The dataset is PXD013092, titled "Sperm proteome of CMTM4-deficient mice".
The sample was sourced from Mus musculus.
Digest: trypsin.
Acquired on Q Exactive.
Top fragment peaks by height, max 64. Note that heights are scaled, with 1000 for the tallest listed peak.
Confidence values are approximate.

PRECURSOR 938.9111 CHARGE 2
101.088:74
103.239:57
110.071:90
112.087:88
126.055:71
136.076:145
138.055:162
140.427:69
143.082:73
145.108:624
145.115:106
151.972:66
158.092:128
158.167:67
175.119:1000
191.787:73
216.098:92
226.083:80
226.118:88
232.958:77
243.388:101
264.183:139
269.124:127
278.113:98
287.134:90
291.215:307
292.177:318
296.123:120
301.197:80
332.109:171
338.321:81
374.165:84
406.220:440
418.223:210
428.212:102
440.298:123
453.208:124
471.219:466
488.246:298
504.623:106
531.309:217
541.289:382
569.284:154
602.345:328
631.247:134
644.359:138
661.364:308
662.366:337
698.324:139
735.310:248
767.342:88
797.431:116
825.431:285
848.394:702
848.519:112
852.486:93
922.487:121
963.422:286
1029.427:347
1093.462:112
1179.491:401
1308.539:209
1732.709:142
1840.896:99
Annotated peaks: 175.119 -> y1 +R | 488.246 -> y4 +PSE | 735.310 -> y6 +SC(cam) | 848.394 -> y7 +I | 963.422 -> y8 +D | 1179.491 -> y10 +SE | 1308.539 -> y11 +E | 292.177 -> b1 +(itraq4)-F | 406.220 -> b2 +N | 569.284 -> b3 +Y | 698.324 -> b4 +E | 1029.427 -> b7 +SED | 158.092 -> y1-NH3 | 287.134 -> y2-NH3 | 374.165 -> y3-NH3 | 471.219 -> y4-NH3 | 631.247 -> y5-NH3 | 767.342 -> b5-H2O | 264.183 -> a1 | 541.289 -> a3 | 278.113 -> NY internal | 332.109 -> SED internal | 112.087 -> Imm-R-NH3 | 136.076 -> Imm-Y | 145.108 -> whole tag
Peptide: (itraq4)-FNYESEDISC(cam)PSER (confident)
Modified residues: an iTRAQ 4-plex tag on the N-terminus and carbamidomethylation on C10
Calculated monoisotopic mass: 1875.8067 Da
Mass error: +0.5 ppm
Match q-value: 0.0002
Source protein: Anoctamin-6 (Ano6, Q6P9J9)
Residues whose order the peaks leave open: S5-E6, S9-C10, P11-E13